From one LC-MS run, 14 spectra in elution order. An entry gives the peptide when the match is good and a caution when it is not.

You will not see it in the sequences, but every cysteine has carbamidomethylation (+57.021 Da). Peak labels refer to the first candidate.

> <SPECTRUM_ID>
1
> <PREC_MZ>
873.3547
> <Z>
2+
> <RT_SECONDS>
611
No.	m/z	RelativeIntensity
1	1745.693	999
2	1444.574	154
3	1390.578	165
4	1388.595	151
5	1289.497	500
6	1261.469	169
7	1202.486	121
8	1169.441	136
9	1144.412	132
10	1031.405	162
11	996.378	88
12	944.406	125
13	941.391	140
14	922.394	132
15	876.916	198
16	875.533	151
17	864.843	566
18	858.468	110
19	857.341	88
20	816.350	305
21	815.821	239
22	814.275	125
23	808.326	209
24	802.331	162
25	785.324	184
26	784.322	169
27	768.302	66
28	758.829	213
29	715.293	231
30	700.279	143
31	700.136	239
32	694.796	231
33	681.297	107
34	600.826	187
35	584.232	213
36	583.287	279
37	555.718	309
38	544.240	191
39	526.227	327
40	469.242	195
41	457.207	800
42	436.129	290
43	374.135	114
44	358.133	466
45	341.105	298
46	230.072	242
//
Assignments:
| m/z | ion |
|---|---|
| 857.341 | y7 |
| 1031.405 | y9 |
| 1202.486 | y11 |
| 1289.497 | y12 |
| 1388.595 | y13 |
| 694.796 | y13²⁺ |
| 758.829 | y14²⁺ |
| 358.133 | b3 |
| 457.207 | b4 |
| 544.240 | b5 |
| 715.293 | b7 |
| 802.331 | b8 |
| 341.105 | b3-NH3 |
| 526.227 | b5-H2O |
| 584.232 | b6-NH3 |
| 784.322 | b8-H2O |
| 864.843 | precursor-NH3²⁺ |
What it could be:
1. DNQVSGNSSCNN(deam)YTGK [weak, 45%]
2. DNQVSGNSSCN(deam)NYTGK [weak, 45%]
Observed mass: 1744.695 Da

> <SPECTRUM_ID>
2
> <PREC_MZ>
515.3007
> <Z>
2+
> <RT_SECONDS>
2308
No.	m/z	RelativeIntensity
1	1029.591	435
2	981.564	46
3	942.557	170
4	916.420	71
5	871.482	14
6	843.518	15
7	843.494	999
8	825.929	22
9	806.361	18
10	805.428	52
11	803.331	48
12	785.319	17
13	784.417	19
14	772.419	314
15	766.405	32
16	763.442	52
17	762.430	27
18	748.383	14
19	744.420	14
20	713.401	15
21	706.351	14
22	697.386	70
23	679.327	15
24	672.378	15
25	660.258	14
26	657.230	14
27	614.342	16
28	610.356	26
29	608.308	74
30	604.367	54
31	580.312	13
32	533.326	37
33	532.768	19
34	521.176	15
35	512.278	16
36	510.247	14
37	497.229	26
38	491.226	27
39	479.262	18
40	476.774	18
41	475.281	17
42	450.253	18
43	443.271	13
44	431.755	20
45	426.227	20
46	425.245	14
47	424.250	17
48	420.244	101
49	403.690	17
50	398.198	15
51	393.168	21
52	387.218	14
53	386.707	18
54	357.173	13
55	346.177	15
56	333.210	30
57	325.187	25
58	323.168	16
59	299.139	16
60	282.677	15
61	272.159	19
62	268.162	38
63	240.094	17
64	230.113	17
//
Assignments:
| m/z | ion |
|---|---|
| 333.210 | y3 |
| 420.244 | y4 |
| 533.326 | y5 |
| 604.367 | y6 |
| 744.420 | y8 |
| 843.494 | y9 |
| 942.557 | y10 |
| 426.227 | b5 |
| 610.356 | b7 |
| 697.386 | b8 |
| 784.417 | b9 |
| 268.162 | b3-H2O |
| 479.262 | b6-H2O |
| 766.405 | b9-H2O |
| 1029.591 | precursor |
| 272.159 | internal AIS |
| 325.187 | internal T(-h2o)GAI |
What it could be:
1. SVVT(-h2o)GAISSVK [weak, 45%]
Observed mass: 1028.587 Da

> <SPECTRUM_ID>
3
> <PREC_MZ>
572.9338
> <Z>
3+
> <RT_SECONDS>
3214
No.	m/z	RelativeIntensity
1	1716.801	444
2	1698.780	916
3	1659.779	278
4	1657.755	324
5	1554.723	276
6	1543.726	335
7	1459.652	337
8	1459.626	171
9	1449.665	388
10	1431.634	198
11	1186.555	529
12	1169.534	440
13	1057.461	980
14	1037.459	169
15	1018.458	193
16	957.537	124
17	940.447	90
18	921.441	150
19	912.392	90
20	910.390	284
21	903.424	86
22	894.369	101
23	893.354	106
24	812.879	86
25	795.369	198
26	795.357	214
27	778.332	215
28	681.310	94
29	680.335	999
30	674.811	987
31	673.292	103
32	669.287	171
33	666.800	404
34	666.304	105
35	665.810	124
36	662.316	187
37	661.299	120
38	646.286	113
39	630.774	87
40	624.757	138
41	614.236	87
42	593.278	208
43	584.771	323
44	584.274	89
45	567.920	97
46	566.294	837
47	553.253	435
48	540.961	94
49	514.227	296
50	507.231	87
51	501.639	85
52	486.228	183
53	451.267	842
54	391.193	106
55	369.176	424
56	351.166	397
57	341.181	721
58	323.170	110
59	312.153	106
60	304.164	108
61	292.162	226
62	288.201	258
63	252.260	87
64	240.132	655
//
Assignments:
| m/z | ion |
|---|---|
| 288.201 | y2 |
| 451.267 | y3 |
| 566.294 | y4 |
| 680.335 | y5 |
| 795.369 | y6 |
| 910.390 | y7 |
| 1057.461 | y8 |
| 593.278 | y9²⁺ |
| 674.811 | y10²⁺ |
| 1449.665 | y11 |
| 1659.779 | y13 |
| 369.176 | b4 |
| 1037.459 | b9 |
| 778.332 | y6-NH3 |
| 893.354 | y7-NH3 |
| 584.274 | y9-H2O²⁺ |
| 584.771 | y9-NH3²⁺ |
| 665.810 | y10-H2O²⁺ |
| 666.304 | y10-NH3²⁺ |
| 351.166 | b4-H2O |
| 514.227 | b5-H2O |
| 624.757 | b11-H2O²⁺ |
| 240.132 | a3 |
| 341.181 | a4 |
What it could be:
1. GN(-nh3)ITYKFDDNDYLR [moderate, 70%]
Observed mass: 1715.780 Da

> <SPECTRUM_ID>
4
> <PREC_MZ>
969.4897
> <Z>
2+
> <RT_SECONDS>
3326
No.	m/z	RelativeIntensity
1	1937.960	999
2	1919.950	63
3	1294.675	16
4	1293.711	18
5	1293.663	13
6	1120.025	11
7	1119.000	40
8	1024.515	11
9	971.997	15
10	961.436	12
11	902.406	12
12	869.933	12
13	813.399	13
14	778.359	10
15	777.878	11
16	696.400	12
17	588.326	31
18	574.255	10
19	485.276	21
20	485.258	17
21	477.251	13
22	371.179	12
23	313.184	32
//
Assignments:
| m/z | ion |
|---|---|
| 588.326 | y4 |
| 1293.663 | y11 |
| 777.878 | y13²⁺ |
| 813.399 | y14²⁺ |
| 869.933 | y15²⁺ |
| 313.184 | b3 |
| 485.276 | b5 |
| 1937.960 | precursor |
| 1294.675 | y11 13C |
What it could be:
1. AQIATCPITGEAHLYHR [strong, 90%]
Intensity explained: 82% | Bond coverage: 6 of 16 | Observed mass: 1936.965 Da | Peptide ends: one end was not made by the enzyme

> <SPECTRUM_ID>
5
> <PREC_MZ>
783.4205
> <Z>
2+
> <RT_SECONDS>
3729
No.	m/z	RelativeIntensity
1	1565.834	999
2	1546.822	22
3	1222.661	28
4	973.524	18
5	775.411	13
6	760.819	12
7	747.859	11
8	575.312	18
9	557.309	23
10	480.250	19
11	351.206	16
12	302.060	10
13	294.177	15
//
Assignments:
| m/z | ion |
|---|---|
| 351.206 | y3 |
| 480.250 | y4 |
| 1222.661 | y11 |
| 557.309 | b5 |
| 973.524 | b9 |
What it could be:
1. LTEGRPYGVIEGFK [strong, 90%]
Intensity explained: 9% | Bond coverage: 5 of 13 | Observed mass: 1564.826 Da | Peptide ends: one end was not made by the enzyme

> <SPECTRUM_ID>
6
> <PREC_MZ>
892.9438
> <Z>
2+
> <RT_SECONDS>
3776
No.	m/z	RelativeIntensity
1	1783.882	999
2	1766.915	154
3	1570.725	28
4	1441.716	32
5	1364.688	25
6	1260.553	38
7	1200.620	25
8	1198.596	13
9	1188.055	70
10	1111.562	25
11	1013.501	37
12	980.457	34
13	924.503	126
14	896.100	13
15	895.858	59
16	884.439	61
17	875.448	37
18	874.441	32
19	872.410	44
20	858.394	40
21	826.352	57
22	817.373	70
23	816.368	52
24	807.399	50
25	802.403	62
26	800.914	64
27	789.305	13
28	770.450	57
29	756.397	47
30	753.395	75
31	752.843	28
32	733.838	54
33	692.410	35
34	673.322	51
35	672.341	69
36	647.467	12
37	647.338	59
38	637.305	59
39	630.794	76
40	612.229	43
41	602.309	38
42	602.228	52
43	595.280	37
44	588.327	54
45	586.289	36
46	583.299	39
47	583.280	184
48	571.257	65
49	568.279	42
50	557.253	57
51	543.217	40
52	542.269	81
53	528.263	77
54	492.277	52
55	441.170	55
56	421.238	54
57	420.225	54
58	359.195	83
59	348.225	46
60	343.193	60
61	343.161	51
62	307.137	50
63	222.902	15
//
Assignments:
| m/z | ion |
|---|---|
| 420.225 | y3 |
| 583.299 | y4 |
| 753.395 | y6 |
| 1111.562 | y10 |
| 1198.596 | y11 |
| 1441.716 | y13 |
| 807.399 | y15²⁺ |
| 343.193 | b4 |
| 586.289 | b6 |
| 673.322 | b7 |
| 1364.688 | b14 |
| 568.279 | b6-H2O |
| 1013.501 | b11-H2O |
What it could be:
1. LGTANESSTGIGLYLCK via the M+1 peak [weak, 45%]
Observed mass: 1783.873 Da (M+1 peak)

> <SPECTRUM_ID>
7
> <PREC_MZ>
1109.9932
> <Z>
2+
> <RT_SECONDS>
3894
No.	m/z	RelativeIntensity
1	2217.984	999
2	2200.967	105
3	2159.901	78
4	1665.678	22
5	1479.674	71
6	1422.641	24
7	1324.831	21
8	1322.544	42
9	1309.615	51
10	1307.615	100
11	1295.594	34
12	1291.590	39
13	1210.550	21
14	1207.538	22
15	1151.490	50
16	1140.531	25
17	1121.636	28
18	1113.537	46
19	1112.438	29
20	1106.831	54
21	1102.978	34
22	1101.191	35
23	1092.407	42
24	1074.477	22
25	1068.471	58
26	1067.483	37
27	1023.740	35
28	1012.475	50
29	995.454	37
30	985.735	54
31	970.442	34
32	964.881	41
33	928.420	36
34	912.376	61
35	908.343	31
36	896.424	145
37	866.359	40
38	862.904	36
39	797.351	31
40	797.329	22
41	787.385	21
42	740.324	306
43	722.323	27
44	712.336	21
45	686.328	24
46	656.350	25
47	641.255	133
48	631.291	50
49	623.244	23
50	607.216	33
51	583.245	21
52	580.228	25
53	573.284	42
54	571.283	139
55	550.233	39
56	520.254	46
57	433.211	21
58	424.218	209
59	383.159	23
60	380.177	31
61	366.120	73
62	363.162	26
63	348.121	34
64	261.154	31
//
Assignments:
| m/z | ion |
|---|---|
| 261.154 | y3 |
| 424.218 | y4 |
| 571.283 | y5 |
| 896.424 | y8 |
| 1068.471 | y10 |
| 1210.550 | y12 |
| 1307.615 | y13 |
| 1422.641 | y14 |
| 1479.674 | y15 |
| 641.255 | b5 |
| 740.324 | b6 |
| 797.351 | b7 |
| 912.376 | b8 |
| 1151.490 | b11 |
| 348.121 | b3-H2O |
| 623.244 | b5-H2O |
| 722.323 | b6-H2O |
What it could be:
1. DYSQFVGDPAAGN(deam)PNNFYGGK [strong, 90%]
Intensity explained: 35% | Bond coverage: 10 of 20 | Observed mass: 2217.972 Da

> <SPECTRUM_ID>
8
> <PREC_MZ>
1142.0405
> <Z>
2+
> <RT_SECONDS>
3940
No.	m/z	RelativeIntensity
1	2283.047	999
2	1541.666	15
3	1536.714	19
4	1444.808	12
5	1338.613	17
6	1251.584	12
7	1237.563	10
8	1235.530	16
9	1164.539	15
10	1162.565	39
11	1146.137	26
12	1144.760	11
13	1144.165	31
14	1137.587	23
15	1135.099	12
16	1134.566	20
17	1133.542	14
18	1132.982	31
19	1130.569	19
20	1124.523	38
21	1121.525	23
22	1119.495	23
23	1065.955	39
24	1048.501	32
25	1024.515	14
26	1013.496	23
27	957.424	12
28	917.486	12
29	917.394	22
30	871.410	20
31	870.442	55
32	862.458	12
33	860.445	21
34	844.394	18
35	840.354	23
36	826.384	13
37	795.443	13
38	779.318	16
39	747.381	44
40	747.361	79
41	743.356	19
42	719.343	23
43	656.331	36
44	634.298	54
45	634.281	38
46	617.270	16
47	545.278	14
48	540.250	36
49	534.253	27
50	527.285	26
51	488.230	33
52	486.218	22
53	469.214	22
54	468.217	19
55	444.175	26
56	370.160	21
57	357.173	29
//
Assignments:
| m/z | ion |
|---|---|
| 634.281 | y5 |
| 747.361 | y6 |
| 860.445 | y7 |
| 917.486 | y8 |
| 1048.501 | y9 |
| 1162.565 | y10 |
| 1013.496 | y18²⁺ |
| 357.173 | b3 |
| 486.218 | b4 |
| 656.331 | b6 |
| 743.356 | b7 |
| 844.394 | b8 |
| 1121.525 | b10 |
| 1235.530 | b11 |
| 1536.714 | b14 |
| 468.217 | b4-H2O |
| 826.384 | b8-H2O |
| 2283.047 | precursor |
What it could be:
1. EQVEGISTNYNMGLITN(deam)NER [weak, 45%]
2. EQVEGISTNYNMGLITNN(deam)ER [weak, 40%]
Observed mass: 2282.066 Da

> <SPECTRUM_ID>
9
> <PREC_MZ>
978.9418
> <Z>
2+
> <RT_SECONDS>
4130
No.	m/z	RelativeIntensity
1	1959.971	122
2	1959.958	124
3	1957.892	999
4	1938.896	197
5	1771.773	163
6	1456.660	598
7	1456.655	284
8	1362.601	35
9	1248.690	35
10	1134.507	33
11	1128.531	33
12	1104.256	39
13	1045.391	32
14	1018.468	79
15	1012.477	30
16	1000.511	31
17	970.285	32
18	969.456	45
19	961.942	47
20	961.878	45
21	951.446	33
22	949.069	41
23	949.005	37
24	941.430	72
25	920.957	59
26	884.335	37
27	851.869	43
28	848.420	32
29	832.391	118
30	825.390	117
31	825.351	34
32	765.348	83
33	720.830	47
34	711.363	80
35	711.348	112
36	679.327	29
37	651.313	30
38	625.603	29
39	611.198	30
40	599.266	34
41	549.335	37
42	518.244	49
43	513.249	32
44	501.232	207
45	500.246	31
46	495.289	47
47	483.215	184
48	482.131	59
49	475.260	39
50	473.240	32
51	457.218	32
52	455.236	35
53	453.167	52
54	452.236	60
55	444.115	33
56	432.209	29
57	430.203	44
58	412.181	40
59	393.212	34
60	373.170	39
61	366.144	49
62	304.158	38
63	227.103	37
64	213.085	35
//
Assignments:
| m/z | ion |
|---|---|
| 304.158 | y2 |
| 711.348 | y5 |
| 825.390 | y6 |
| 1456.660 | y11 |
| 373.170 | b4 |
| 501.232 | b6 |
| 832.391 | b9 |
| 1018.468 | b10 |
| 412.181 | b5-H2O |
| 483.215 | b6-H2O |
| 651.313 | b8-H2O |
| 473.240 | a6 |
| 518.244 | internal PAYW |
What it could be:
1. SVAN(deam)GAPAYWNNPYFER [moderate, 70%]
Observed mass: 1955.869 Da

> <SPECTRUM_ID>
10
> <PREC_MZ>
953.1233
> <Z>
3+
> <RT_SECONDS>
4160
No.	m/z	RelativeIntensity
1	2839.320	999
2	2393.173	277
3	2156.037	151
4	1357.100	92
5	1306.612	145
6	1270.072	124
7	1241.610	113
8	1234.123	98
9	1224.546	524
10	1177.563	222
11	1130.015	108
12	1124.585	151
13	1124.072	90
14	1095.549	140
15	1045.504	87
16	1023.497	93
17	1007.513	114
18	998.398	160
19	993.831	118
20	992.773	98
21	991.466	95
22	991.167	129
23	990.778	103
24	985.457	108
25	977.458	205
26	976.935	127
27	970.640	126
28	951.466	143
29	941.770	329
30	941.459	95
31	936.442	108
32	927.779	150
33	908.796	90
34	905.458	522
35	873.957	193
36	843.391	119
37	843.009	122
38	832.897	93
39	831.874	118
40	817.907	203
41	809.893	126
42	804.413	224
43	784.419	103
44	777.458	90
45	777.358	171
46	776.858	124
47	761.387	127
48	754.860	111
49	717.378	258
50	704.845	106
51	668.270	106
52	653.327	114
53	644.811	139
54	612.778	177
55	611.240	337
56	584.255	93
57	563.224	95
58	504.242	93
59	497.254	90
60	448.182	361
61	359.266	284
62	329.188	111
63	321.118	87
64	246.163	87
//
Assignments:
| m/z | ion |
|---|---|
| 359.266 | y3 |
| 717.378 | y6 |
| 804.413 | y7 |
| 905.458 | y8 |
| 1177.563 | y11 |
| 653.327 | y12²⁺ |
| 873.957 | y16²⁺ |
| 1095.549 | y20²⁺ |
| 1124.072 | y21²⁺ |
| 448.182 | b4 |
| 611.240 | b5 |
| 668.270 | b6 |
| 998.398 | b9 |
| 1224.546 | b11 |
| 644.811 | y12-NH3²⁺ |
| 2393.173 | y22-NH3 |
What it could be:
1. FDNAYGTNDLILNTQGNTTSN(deam)NEVLK [weak, 45%]
2. FDNAYGTNDLILNTQGNTTSNN(deam)EVLK [weak, 45%]
Observed mass: 2856.348 Da

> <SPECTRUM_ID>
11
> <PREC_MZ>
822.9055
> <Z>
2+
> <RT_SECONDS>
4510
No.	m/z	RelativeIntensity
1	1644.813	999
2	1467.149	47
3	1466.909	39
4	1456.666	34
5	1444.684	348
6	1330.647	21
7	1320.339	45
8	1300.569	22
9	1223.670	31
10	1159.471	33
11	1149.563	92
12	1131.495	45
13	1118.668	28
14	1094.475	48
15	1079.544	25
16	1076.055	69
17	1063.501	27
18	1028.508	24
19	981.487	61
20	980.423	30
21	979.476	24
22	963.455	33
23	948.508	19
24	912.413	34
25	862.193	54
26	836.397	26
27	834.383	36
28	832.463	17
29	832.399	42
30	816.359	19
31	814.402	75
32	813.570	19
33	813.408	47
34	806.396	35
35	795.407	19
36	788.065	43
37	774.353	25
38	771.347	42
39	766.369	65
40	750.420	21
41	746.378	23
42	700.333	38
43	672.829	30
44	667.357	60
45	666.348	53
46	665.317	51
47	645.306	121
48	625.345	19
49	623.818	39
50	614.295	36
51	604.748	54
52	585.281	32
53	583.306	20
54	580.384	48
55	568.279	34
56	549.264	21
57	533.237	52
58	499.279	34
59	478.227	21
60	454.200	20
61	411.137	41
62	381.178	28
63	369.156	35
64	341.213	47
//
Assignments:
| m/z | ion |
|---|---|
| 533.237 | y4 |
| 832.399 | y6 |
| 979.476 | y7 |
| 1149.563 | y9 |
| 623.818 | y10²⁺ |
| 1444.684 | y12 |
| 766.369 | y13²⁺ |
| 666.348 | b7 |
| 813.408 | b8 |
| 1330.647 | y11-NH3 |
| 381.178 | b4-H2O |
| 478.227 | b5-H2O |
| 549.264 | b6-H2O |
| 795.407 | b8-H2O |
| 981.487 | b9-H2O |
| 814.402 | precursor-NH3²⁺ |
| 1644.813 | precursor |
What it could be:
1. LSD(-h2o)TPAVFWLDENR [weak, 50%]
2. LSDT(-h2o)PAVFWLDENR [very weak, 35%]
3. LS(-h2o)DTPAVFWLDENR [very weak, 5%]
Observed mass: 1643.796 Da

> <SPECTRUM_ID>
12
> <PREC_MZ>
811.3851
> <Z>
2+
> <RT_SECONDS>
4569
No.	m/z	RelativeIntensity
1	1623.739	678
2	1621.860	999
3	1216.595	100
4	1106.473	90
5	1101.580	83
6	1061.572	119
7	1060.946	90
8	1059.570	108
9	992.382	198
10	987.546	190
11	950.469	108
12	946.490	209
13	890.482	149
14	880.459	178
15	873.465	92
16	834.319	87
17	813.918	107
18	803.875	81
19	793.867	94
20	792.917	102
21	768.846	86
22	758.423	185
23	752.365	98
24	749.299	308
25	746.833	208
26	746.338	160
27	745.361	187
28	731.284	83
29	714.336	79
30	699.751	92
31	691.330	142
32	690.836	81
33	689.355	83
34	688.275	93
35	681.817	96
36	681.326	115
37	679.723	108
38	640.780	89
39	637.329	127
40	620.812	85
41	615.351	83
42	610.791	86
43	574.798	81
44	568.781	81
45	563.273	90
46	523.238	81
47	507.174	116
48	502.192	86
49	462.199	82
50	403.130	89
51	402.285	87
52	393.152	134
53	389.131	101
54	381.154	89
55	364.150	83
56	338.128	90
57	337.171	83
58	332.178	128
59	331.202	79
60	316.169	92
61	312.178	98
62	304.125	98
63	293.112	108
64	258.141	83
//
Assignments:
| m/z | ion |
|---|---|
| 332.178 | y3 |
| 873.465 | y8 |
| 689.355 | y12²⁺ |
| 507.174 | b4 |
| 749.299 | b6 |
| 992.382 | b8 |
| 681.326 | b12²⁺ |
| 745.361 | y13-NH3²⁺ |
| 731.284 | b6-H2O |
| 364.150 | a3 |
What it could be:
1. N(deam)EFDELNEIGKAEL [weak, 60%]
Observed mass: 1620.756 Da

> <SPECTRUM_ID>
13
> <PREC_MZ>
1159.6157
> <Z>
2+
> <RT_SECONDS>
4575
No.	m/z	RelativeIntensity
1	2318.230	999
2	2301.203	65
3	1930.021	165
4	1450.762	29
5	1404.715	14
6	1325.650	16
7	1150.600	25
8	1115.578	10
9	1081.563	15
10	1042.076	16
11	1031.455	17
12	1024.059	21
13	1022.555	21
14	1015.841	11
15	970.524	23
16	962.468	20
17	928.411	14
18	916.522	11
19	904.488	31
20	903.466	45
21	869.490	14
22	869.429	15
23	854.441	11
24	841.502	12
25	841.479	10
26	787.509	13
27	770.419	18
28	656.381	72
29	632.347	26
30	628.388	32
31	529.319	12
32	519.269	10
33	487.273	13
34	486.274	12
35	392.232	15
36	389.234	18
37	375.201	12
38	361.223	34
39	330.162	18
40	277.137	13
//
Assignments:
| m/z | ion |
|---|---|
| 519.269 | y5 |
| 903.466 | y9 |
| 1930.021 | y20 |
| 486.274 | b5 |
| 656.381 | b7 |
| 770.419 | b8 |
| 869.490 | b9 |
| 970.524 | b10 |
| 1150.600 | precursor-H2O²⁺ |
| 2318.230 | precursor |
What it could be:
1. GFALPAVNVTGSSTIN(deam)GVLETAAK [weak, 40%]
Observed mass: 2317.217 Da

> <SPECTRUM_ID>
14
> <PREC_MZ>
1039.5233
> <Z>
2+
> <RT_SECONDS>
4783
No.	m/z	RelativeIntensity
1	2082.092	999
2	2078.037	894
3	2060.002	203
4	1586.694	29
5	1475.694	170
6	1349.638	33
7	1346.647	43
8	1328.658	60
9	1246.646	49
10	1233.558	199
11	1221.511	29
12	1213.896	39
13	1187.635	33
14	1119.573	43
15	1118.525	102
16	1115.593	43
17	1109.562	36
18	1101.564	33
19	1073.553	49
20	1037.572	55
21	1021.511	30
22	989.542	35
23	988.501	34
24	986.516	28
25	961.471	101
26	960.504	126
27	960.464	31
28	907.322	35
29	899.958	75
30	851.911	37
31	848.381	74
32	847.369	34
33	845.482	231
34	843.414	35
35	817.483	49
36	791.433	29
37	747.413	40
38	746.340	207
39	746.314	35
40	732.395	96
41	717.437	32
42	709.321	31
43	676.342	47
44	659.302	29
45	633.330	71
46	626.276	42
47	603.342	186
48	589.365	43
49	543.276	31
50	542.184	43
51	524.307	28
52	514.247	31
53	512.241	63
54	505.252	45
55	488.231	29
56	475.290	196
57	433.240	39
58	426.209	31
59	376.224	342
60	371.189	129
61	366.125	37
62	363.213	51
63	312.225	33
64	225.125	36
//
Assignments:
| m/z | ion |
|---|---|
| 512.241 | y4 |
| 659.302 | y5 |
| 746.340 | y6 |
| 847.369 | y7 |
| 960.464 | y8 |
| 1118.525 | y10 |
| 1233.558 | y11 |
| 1346.647 | y12 |
| 1475.694 | y13 |
| 851.911 | y15²⁺ |
| 376.224 | b3 |
| 475.290 | b4 |
| 603.342 | b5 |
| 732.395 | b6 |
| 845.482 | b7 |
| 960.504 | b8 |
| 1328.658 | y12-H2O |
| 1586.694 | y14-NH3 |
| 843.414 | y15-NH3²⁺ |
| 899.958 | y16-NH3²⁺ |
| 1101.564 | b10-NH3 |
| 817.483 | a7 |
| 2078.037 | precursor |
What it could be:
1. VYLVQELDGTLTSFSYDK [very strong, 99%]
Intensity explained: 53% | Bond coverage: 11 of 17 | Observed mass: 2077.032 Da | Peptide ends: one end was not made by the enzyme

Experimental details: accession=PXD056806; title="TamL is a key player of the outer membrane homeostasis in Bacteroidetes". The sample material stems from Flavobacterium johnsoniae. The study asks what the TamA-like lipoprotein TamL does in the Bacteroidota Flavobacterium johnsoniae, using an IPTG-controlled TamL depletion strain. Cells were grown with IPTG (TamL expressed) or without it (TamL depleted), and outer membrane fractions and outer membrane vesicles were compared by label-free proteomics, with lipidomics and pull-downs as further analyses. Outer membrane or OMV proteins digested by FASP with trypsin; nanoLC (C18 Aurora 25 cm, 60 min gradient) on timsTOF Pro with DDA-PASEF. Sample details: medium: CYE medium. For digestion, trypsin was used. Measured on timsTOF Pro.